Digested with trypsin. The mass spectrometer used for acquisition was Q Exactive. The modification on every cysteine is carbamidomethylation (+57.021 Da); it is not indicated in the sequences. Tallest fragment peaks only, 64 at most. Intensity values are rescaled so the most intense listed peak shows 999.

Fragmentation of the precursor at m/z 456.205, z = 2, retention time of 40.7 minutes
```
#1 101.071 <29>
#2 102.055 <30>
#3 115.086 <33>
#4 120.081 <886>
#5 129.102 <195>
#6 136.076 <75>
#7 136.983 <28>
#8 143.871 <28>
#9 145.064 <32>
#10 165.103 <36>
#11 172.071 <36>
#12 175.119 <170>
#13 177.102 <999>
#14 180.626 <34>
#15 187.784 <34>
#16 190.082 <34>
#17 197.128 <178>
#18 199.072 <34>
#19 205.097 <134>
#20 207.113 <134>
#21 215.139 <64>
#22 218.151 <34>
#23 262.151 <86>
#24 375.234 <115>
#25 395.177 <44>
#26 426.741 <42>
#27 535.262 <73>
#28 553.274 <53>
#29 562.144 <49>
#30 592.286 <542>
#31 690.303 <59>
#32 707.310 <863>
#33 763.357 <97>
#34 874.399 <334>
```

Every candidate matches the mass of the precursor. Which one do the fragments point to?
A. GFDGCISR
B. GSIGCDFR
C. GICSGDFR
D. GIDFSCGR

A

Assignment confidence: confident, 99%
Interpreted peaks:
120.081 → imm(F)
175.119 → y1
177.102 → a2
205.097 → b2
262.151 → y2
375.234 → y3
535.262 → y4
592.286 → y5
707.310 → y6